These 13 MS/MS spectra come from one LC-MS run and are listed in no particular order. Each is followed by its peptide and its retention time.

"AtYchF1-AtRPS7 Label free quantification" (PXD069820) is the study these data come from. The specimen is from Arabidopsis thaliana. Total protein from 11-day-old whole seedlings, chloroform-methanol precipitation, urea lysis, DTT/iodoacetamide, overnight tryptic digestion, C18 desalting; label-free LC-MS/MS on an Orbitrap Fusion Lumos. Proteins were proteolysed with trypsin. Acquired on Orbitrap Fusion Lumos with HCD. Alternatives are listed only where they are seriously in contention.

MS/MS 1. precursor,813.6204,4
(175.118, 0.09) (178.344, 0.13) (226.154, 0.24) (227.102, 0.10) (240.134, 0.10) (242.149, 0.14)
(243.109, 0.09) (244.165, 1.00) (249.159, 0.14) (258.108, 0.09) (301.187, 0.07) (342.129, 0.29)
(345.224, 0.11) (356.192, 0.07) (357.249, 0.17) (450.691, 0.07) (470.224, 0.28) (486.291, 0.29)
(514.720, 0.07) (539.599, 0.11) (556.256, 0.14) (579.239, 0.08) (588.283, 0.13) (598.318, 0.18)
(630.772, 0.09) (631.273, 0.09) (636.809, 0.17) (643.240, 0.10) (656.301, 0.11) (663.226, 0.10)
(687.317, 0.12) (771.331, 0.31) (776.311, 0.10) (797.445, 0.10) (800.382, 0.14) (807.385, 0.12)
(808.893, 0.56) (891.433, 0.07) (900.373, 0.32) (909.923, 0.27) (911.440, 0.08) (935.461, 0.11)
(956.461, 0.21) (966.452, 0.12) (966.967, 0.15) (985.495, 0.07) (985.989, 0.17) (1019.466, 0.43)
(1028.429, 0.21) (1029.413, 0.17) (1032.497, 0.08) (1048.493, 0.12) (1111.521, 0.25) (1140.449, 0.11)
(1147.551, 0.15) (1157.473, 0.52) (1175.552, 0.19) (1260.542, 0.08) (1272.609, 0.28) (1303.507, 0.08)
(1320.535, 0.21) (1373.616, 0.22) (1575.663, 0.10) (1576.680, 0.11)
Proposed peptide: KPEDWDEQEYISDPEDKKPDGYDDIPK
Confidence: 0.99
Other candidates: none close
Assignments:
m/z 244.165: y2
m/z 357.249: y3
m/z 807.385: y7
m/z 1019.466: y9
m/z 1147.551: y10
m/z 808.893: y14++
m/z 539.599: y14+++
m/z 909.923: y16++
m/z 226.154: b2
m/z 470.224: b4
m/z 656.301: b5
m/z 771.331: b6
m/z 900.373: b7
m/z 450.691: b7++
m/z 1028.429: b8
m/z 514.720: b8++
m/z 1157.473: b9
m/z 579.239: b9++
m/z 1320.535: b10
m/z 800.382: y14-NH3++
m/z 227.102: b4-NH3++
m/z 1140.449: b9-NH3
m/z 1303.507: b10-NH3
m/z 258.108: int. EQ
m/z 342.129: int. PED
m/z 598.318: int. PEDKK
m/z 663.226: int. PDGYDD
RT: 33.6 min

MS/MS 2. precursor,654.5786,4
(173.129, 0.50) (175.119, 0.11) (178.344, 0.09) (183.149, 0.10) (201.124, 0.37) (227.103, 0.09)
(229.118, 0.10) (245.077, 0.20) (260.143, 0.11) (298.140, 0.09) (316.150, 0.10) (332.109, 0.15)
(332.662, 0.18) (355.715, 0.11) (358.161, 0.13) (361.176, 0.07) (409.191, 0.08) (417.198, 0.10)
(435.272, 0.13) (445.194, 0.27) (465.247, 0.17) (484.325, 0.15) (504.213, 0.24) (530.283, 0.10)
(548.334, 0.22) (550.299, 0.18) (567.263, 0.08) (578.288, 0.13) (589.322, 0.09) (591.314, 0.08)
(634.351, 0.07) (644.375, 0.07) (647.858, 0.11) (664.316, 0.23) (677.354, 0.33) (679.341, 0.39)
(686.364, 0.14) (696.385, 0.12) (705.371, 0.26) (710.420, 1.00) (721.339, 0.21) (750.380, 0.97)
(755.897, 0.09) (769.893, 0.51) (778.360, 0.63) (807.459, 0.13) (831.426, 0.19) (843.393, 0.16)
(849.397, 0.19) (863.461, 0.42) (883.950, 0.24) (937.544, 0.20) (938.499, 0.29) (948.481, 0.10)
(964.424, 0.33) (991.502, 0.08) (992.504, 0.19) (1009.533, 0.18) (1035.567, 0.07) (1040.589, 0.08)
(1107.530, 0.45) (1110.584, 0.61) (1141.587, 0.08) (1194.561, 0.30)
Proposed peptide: MKEDPELKPILDEIDAGGPSAMMK
Confidence: 0.99
Other candidates: none close
Assignments:
m/z 409.191: y3
m/z 567.263: y5
m/z 664.316: y6
m/z 332.662: y6++
m/z 721.339: y7
m/z 361.176: y7++
m/z 778.360: y8
m/z 849.397: y9
m/z 964.424: y10
m/z 260.143: b2
m/z 504.213: b4
m/z 843.393: b7
m/z 591.314: b10++
m/z 647.858: b11++
m/z 705.371: b12++
m/z 769.893: b13++
m/z 883.950: b15++
m/z 358.161: int. LDE
Further peaks fit a co-eluting peptide: LSDELAEDLFR (2+), giving y1 175.119, b2 201.124, b3 316.150, y3 435.272, b4 445.194, y4 550.299, y5 679.341, y6 750.380, y7 863.461, y8 992.504, y9 1107.530, y10 1194.561
RT: 53.6 min

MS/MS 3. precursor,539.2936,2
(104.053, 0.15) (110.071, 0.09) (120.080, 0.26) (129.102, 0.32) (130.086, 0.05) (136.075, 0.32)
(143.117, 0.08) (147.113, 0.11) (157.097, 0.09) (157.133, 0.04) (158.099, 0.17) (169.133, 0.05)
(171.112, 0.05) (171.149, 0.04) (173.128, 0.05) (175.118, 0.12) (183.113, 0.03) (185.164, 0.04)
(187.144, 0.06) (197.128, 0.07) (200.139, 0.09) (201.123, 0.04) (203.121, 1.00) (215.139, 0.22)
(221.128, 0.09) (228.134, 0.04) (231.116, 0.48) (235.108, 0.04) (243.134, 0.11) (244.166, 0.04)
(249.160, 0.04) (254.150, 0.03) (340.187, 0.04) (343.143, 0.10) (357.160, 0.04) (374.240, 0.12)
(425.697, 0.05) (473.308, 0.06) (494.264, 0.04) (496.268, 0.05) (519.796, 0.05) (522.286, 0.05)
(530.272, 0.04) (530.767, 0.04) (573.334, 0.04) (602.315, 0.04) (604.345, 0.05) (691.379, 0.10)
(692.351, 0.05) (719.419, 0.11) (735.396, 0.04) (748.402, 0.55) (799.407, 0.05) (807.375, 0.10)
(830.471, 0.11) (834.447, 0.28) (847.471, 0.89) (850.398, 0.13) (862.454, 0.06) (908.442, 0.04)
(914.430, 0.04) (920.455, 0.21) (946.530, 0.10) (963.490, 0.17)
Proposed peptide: MVVGSMVGGIK
Confidence: 0.99
Other candidates: none close
Assignments:
m/z 147.113: y1
m/z 374.240: y4
m/z 473.308: y5
m/z 604.345: y6
m/z 691.379: y7
m/z 748.402: y8
m/z 847.471: y9
m/z 946.530: y10
m/z 231.116: b2
m/z 129.102: y1-H2O
m/z 130.086: y1-NH3
m/z 203.121: a2
m/z 143.117: int. GI-CO
m/z 157.097: int. VG
m/z 171.112: int. GI
m/z 228.134: int. GGI
m/z 104.053: Imm-M
RT: 33.8 min

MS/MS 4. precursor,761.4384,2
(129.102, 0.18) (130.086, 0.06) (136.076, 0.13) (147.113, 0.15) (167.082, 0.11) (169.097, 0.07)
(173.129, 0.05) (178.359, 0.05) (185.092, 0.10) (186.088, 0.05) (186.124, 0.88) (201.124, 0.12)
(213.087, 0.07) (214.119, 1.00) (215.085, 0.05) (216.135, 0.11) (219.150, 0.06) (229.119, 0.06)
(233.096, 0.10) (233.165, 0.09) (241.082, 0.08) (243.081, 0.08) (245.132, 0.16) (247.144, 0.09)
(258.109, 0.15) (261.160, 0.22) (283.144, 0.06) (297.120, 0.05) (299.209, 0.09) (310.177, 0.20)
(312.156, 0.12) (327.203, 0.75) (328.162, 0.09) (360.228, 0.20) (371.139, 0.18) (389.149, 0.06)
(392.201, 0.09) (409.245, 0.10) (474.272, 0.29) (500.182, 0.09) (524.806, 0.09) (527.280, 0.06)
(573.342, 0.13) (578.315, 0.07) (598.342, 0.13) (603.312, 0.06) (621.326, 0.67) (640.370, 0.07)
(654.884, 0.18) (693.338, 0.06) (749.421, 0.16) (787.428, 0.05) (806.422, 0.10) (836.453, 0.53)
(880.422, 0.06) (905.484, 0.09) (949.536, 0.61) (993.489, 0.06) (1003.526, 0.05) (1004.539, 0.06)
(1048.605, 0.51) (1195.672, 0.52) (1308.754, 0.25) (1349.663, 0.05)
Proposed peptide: NVLFVISKPDVYK
Confidence: 0.99
Other candidates: none close
Assignments:
m/z 147.113: y1
m/z 310.177: y2
m/z 409.245: y3
m/z 621.326: y5
m/z 749.421: y6
m/z 836.453: y7
m/z 949.536: y8
m/z 1048.605: y9
m/z 524.806: y9++
m/z 1195.672: y10
m/z 598.342: y10++
m/z 1308.754: y11
m/z 654.884: y11++
m/z 214.119: b2
m/z 327.203: b3
m/z 474.272: b4
m/z 573.342: b5
m/z 129.102: y1-H2O
m/z 130.086: y1-NH3
m/z 603.312: y5-H2O
m/z 186.124: a2
m/z 299.209: a3
m/z 173.129: int. IS-CO
m/z 185.092: int. PD-CO
m/z 201.124: int. IS
m/z 213.087: int. PD
m/z 216.135: int. SK
m/z 219.150: int. FV-CO
m/z 233.165: int. LF-CO
m/z 247.144: int. FV
m/z 261.160: int. LF
m/z 312.156: int. PDV
m/z 360.228: int. VLF
m/z 136.076: Imm-Y
RT: 42.4 min

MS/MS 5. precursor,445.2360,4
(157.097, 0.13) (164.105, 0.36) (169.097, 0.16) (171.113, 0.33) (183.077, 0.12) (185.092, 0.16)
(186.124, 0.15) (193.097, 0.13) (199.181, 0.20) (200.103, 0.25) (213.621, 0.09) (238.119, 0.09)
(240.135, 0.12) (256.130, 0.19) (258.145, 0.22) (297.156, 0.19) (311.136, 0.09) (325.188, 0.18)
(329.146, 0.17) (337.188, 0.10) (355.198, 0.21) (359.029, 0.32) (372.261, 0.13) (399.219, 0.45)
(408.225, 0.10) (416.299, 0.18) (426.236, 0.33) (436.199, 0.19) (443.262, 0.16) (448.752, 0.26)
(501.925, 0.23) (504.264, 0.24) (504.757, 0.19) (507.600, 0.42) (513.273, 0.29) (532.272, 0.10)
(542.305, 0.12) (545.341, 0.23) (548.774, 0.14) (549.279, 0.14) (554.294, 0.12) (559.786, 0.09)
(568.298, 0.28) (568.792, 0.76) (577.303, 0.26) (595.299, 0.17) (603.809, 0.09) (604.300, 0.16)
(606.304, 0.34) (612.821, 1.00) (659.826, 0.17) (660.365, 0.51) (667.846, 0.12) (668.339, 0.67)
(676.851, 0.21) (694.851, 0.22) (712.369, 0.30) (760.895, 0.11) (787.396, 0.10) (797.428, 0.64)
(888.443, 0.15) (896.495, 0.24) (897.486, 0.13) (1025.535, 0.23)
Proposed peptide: VASPAQAQEVHDELRK
Confidence: 0.99
Other candidates: none close
Assignments:
m/z 416.299: y3
m/z 545.341: y4
m/z 660.365: y5
m/z 797.428: y6
m/z 399.219: y6++
m/z 896.495: y7
m/z 448.752: y7++
m/z 1025.535: y8
m/z 513.273: y8++
m/z 577.303: y9++
m/z 612.821: y10++
m/z 676.851: y11++
m/z 712.369: y12++
m/z 760.895: y13++
m/z 507.600: y13+++
m/z 171.113: b2
m/z 258.145: b3
m/z 355.198: b4
m/z 426.236: b5
m/z 554.294: b6
m/z 559.786: b11++
m/z 504.264: y8-H2O++
m/z 504.757: y8-NH3++
m/z 568.298: y9-H2O++
m/z 568.792: y9-NH3++
m/z 667.846: y11-H2O++
m/z 668.339: y11-NH3++
m/z 240.135: b3-H2O
m/z 337.188: b4-H2O
m/z 408.225: b5-H2O
m/z 157.097: int. SP-CO
m/z 169.097: int. PA
m/z 185.092: int. SP
m/z 200.103: int. AQ
m/z 238.119: int. ASP-H2O
m/z 256.130: int. ASP
m/z 297.156: int. PAQ
m/z 311.136: int. AQE-H2O
m/z 329.146: int. AQE
RT: 16.1 min

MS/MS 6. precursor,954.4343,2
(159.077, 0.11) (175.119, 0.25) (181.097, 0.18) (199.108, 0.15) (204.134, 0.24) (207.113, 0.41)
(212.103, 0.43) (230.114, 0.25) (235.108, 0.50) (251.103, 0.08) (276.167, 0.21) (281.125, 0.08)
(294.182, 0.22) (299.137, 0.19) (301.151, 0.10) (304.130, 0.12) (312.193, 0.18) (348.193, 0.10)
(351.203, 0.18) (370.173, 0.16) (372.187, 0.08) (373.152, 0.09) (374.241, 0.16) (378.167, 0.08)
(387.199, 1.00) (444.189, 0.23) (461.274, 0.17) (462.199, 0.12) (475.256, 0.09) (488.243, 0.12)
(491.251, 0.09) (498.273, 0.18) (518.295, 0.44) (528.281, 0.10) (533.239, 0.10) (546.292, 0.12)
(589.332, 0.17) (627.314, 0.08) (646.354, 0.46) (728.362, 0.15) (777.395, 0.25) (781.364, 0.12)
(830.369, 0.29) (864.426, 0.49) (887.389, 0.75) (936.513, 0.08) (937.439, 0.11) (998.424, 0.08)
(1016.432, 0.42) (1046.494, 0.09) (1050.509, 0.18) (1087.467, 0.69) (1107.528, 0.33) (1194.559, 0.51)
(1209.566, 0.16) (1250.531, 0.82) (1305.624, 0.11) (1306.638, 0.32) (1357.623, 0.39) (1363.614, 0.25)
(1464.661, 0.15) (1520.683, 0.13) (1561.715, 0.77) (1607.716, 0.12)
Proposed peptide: ASAASYYSGWSMGAGSGLGK
Confidence: 0.99
Other candidates: none close
Assignments:
m/z 204.134: y2
m/z 374.241: y4
m/z 461.274: y5
m/z 518.295: y6
m/z 589.332: y7
m/z 646.354: y8
m/z 777.395: y9
m/z 864.426: y10
m/z 1050.509: y11
m/z 1107.528: y12
m/z 1194.559: y13
m/z 1357.623: y14
m/z 1520.683: y15
m/z 1607.716: y16
m/z 159.077: b2
m/z 230.114: b3
m/z 301.151: b4
m/z 212.103: b3-H2O
m/z 370.173: b5-H2O
m/z 533.239: b6-H2O
Further peaks fit a co-eluting peptide: AYLPTLYAEGPSGSDPDR (2+), giving y1 175.119, b2 235.108, b3 348.193, y3 387.199, b5 546.292, y8 830.369, y9 887.389, y10 1016.432, y11 1087.467, y12 1250.531, y13 1363.614, y14 1464.661, y15 1561.715
RT: 43.8 min

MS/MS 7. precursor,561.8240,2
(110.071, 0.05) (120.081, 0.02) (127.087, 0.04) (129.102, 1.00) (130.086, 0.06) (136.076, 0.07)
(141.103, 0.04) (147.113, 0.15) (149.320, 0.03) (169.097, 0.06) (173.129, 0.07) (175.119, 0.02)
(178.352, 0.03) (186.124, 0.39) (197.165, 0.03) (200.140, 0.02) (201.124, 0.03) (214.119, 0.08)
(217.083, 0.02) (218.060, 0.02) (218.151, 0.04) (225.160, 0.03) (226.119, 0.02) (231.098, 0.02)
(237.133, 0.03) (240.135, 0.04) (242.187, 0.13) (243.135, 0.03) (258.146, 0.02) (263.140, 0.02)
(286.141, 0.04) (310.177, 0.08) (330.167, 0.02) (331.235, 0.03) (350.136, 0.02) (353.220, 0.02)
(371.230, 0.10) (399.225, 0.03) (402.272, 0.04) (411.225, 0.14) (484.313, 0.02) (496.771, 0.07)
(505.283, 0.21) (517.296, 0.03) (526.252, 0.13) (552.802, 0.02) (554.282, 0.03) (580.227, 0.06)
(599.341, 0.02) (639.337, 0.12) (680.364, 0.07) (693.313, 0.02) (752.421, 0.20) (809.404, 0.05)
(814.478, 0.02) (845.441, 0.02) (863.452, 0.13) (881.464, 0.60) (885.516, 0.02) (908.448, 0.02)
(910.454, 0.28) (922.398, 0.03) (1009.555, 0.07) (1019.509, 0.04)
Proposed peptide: LKELIDTYK
Confidence: 0.99
Other candidates: none close
Assignments:
m/z 147.113: y1
m/z 310.177: y2
m/z 411.225: y3
m/z 526.252: y4
m/z 639.337: y5
m/z 752.421: y6
m/z 881.464: y7
m/z 1009.555: y8
m/z 505.283: y8++
m/z 242.187: b2
m/z 371.230: b3
m/z 484.313: b4
m/z 129.102: y1-H2O
m/z 130.086: y1-NH3
m/z 863.452: y7-H2O
m/z 496.771: y8-NH3++
m/z 225.160: b2-NH3
m/z 353.220: b3-H2O
m/z 217.083: int. DT
m/z 240.135: int. KE-H2O
m/z 243.135: int. EL
m/z 258.146: int. KE
m/z 330.167: int. IDT
m/z 136.076: Imm-Y
RT: 22.1 min

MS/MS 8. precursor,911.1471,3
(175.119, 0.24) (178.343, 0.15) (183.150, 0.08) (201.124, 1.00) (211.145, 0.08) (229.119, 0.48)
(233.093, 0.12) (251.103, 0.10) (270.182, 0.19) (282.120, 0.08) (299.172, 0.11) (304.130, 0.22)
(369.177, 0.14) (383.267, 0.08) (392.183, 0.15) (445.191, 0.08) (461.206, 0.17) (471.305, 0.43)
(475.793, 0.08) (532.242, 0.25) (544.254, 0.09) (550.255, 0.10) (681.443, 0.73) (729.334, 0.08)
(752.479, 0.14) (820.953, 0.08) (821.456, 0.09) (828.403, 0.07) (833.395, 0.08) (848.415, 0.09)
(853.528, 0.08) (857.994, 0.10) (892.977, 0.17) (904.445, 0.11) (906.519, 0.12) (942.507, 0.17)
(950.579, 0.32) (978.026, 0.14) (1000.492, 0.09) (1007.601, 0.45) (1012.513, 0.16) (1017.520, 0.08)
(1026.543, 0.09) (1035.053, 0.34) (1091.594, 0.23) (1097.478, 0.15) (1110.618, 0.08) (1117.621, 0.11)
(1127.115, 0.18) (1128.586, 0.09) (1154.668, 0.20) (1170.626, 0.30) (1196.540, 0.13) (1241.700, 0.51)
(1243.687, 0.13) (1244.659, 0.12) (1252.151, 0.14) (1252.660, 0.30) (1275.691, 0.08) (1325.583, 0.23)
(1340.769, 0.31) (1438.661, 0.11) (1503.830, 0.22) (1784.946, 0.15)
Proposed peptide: DIYSALNAVSGHYVSFGPTAPIPAKR
Confidence: 0.99
Other candidates: none close
Assignments:
m/z 175.119: y1
m/z 471.305: y4
m/z 681.443: y6
m/z 752.479: y7
m/z 853.528: y8
m/z 950.579: y9
m/z 475.793: y9++
m/z 1007.601: y10
m/z 1154.668: y11
m/z 1241.700: y12
m/z 1340.769: y13
m/z 1503.830: y14
m/z 820.953: y15++
m/z 1784.946: y17
m/z 892.977: y17++
m/z 942.507: y18++
m/z 978.026: y19++
m/z 1035.053: y20++
m/z 1091.594: y21++
m/z 1127.115: y22++
m/z 1170.626: y23++
m/z 1252.151: y24++
m/z 229.119: b2
m/z 392.183: b3
m/z 550.255: b5
m/z 848.415: b8
m/z 1026.543: y20-NH3++
m/z 461.206: b4-H2O
m/z 532.242: b5-H2O
m/z 201.124: a2
m/z 183.150: int. PI-CO
m/z 211.145: int. PI
m/z 233.093: int. YS-H2O
m/z 251.103: int. YS
m/z 282.120: int. SGH
m/z 299.172: int. ALN
m/z 821.456: y15++ isotope
m/z 1252.660: y24++ isotope
RT: 56.3 min

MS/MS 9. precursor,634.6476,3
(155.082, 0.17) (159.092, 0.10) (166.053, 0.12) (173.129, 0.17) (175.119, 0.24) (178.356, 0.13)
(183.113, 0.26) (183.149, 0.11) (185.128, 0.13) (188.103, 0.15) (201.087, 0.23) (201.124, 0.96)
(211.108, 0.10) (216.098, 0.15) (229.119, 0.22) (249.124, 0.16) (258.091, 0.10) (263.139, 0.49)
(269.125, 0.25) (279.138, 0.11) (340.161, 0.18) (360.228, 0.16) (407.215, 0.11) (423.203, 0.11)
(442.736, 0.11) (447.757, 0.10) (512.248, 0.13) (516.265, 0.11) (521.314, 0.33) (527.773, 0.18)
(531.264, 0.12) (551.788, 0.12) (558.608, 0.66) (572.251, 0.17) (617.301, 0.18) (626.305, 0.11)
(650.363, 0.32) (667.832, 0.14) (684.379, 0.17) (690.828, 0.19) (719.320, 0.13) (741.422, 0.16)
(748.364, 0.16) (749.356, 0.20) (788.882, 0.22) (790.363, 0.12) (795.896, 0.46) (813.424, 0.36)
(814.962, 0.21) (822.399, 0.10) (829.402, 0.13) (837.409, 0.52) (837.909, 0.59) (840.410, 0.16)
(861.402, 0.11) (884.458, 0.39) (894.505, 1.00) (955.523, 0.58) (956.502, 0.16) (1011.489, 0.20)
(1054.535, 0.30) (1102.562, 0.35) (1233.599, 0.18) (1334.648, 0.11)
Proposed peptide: EVPGNATMFAAYEAFKR
Confidence: 0.99
Other candidates: none close
Assignments:
m/z 175.119: y1
m/z 521.314: y4
m/z 650.363: y5
m/z 813.424: y6
m/z 407.215: y6++
m/z 884.458: y7
m/z 442.736: y7++
m/z 1102.562: y9
m/z 551.788: y9++
m/z 1233.599: y10
m/z 617.301: y10++
m/z 1334.648: y11
m/z 667.832: y11++
m/z 788.882: y14++
m/z 837.409: y15++
m/z 558.608: y15+++
m/z 229.119: b2
m/z 211.108: b2-H2O
m/z 201.124: a2
m/z 269.125: int. PGN
m/z 340.161: int. PGNA
m/z 572.251: int. PGNATM
m/z 837.909: y15++ isotope
RT: 47.6 min

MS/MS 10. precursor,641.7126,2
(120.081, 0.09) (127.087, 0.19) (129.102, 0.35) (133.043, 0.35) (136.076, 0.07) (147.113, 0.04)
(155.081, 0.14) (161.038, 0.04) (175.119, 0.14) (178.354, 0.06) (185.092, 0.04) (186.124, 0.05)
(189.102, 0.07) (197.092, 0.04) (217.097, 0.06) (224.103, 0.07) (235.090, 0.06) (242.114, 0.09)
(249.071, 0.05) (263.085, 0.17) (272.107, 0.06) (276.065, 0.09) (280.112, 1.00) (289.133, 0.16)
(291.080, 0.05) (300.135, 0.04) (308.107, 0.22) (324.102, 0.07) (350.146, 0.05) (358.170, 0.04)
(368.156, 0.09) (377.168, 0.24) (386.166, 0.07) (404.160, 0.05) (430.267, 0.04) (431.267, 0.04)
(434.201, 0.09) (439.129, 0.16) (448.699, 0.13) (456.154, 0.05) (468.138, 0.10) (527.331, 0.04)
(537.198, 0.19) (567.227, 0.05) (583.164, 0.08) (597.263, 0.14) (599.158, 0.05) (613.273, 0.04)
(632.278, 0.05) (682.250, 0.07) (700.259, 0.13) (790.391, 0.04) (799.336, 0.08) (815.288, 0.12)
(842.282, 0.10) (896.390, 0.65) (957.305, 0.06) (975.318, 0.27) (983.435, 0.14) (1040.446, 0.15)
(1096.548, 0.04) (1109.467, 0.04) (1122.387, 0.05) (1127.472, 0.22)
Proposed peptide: C(+57.02)FC(+57.02)DYC(+57.02)KDD
Confidence: 0.99
Other candidates: none close
Assignments:
m/z 249.071: y2
m/z 377.168: y3
m/z 537.198: y4
m/z 700.259: y5
m/z 815.288: y6
m/z 975.318: y7
m/z 1122.387: y8
m/z 308.107: b2
m/z 468.138: b3
m/z 583.164: b4
m/z 682.250: y5-H2O
m/z 957.305: y7-H2O
m/z 133.043: a1
m/z 280.112: a2
m/z 404.160: int. C(+57.02)KD
m/z 439.129: int. C(+57.02)DY
m/z 567.227: int. DYC(+57.02)K
m/z 599.158: int. C(+57.02)DYC(+57.02)
m/z 120.081: Imm-F
m/z 136.076: Imm-Y
RT: 18.4 min

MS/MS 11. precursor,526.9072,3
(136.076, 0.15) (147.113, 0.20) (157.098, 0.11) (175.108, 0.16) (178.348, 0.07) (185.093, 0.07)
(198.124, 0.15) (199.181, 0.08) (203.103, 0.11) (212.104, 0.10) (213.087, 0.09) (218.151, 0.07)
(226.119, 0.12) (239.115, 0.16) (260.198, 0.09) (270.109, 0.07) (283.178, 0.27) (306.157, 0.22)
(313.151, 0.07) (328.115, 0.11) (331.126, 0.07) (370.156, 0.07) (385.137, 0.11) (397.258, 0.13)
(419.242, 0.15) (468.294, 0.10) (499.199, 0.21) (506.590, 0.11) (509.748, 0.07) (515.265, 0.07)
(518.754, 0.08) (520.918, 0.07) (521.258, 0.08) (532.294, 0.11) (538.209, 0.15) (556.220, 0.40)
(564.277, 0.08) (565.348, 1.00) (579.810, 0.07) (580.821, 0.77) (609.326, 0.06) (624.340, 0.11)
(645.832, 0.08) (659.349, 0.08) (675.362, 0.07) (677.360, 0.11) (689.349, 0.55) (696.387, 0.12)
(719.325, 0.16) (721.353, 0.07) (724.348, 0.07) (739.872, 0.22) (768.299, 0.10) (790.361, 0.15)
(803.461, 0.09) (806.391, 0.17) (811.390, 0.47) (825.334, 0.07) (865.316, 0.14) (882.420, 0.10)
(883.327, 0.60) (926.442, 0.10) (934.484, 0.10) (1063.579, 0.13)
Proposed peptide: HTMEGPDDMPAHIK
Confidence: 0.99
Other candidates: none close
Assignments:
m/z 147.113: y1
m/z 260.198: y2
m/z 397.258: y3
m/z 468.294: y4
m/z 565.348: y5
m/z 283.178: y5++
m/z 696.387: y6
m/z 926.442: y8
m/z 239.115: b2
m/z 370.156: b3
m/z 499.199: b4
m/z 556.220: b5
m/z 768.299: b7
m/z 883.327: b8
m/z 538.209: b5-H2O
m/z 865.316: b8-H2O
m/z 270.109: int. GPD
m/z 306.157: int. PAH
m/z 328.115: int. PDD
m/z 385.137: int. GPDD
m/z 419.242: int. PAHI
RT: 17.5 min

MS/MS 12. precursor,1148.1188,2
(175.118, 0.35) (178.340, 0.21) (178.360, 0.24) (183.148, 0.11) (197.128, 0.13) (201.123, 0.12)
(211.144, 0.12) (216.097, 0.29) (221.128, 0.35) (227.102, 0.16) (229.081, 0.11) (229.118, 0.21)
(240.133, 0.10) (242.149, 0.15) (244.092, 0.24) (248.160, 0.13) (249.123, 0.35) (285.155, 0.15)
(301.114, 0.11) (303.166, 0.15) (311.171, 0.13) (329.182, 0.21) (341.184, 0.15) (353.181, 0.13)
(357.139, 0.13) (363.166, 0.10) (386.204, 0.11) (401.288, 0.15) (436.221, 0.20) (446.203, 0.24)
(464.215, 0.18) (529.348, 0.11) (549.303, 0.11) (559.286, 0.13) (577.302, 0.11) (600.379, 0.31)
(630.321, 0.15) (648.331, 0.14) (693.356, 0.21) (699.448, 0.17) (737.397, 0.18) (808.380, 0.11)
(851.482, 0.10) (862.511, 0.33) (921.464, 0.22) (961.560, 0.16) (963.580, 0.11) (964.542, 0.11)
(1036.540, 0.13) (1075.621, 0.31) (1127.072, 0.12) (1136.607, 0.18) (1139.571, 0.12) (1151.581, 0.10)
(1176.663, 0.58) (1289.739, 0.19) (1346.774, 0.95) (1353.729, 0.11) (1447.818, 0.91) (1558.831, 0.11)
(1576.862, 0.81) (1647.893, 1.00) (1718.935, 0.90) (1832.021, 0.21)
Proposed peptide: TFSQLAAETGLTNVYVAQLLR
Confidence: 0.99
Other candidates: none close
Assignments:
m/z 175.118: y1
m/z 401.288: y3
m/z 529.348: y4
m/z 600.379: y5
m/z 699.448: y6
m/z 862.511: y7
m/z 1075.621: y9
m/z 1176.663: y10
m/z 1289.739: y11
m/z 1346.774: y12
m/z 1447.818: y13
m/z 1576.862: y14
m/z 1647.893: y15
m/z 1718.935: y16
m/z 1832.021: y17
m/z 249.123: b2
m/z 464.215: b4
m/z 577.302: b5
m/z 648.331: b6
m/z 1558.831: y14-H2O
m/z 446.203: b4-H2O
m/z 559.286: b5-H2O
m/z 630.321: b6-H2O
m/z 221.128: a2
m/z 549.303: a5
m/z 216.097: int. SQ
m/z 242.149: int. QL
m/z 311.171: int. SQL-H2O
m/z 329.182: int. SQL
m/z 363.166: int. FSQ
m/z 386.204: int. GLTN
RT: 61.0 min

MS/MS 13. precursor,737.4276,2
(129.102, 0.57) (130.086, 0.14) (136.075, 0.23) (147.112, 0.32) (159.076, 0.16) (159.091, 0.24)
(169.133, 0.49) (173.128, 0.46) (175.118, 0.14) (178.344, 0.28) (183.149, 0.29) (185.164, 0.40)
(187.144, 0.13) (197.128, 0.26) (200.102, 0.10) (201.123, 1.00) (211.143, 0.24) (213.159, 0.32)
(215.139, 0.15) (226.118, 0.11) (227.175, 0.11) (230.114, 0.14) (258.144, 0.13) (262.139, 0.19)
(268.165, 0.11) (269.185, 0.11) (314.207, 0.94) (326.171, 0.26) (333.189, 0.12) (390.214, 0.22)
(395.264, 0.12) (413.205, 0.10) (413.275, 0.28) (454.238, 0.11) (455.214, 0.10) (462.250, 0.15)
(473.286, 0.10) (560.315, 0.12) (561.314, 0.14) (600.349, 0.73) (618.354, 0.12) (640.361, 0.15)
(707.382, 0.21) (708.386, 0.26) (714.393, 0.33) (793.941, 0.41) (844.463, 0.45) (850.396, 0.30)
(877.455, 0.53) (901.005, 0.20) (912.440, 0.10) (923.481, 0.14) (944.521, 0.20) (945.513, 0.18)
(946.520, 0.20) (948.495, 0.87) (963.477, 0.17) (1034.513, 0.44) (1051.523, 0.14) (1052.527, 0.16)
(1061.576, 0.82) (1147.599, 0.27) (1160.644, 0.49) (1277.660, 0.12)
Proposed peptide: SLIVLAYNPLGWK
Confidence: 0.99
Other candidates: none close
Assignments:
m/z 147.112: y1
m/z 333.189: y2
m/z 390.214: y3
m/z 600.349: y5
m/z 714.393: y6
m/z 877.455: y7
m/z 948.495: y8
m/z 1061.576: y9
m/z 1160.644: y10
m/z 201.123: b2
m/z 314.207: b3
m/z 413.275: b4
m/z 129.102: y1-H2O
m/z 130.086: y1-NH3
m/z 395.264: b4-H2O
m/z 173.128: a2
m/z 183.149: int. PL-CO
m/z 185.164: int. IV-CO
m/z 211.143: int. PL
m/z 213.159: int. IV
m/z 227.175: int. LI
m/z 268.165: int. PLG
m/z 136.075: Imm-Y
m/z 159.091: Imm-W
RT: 59.7 min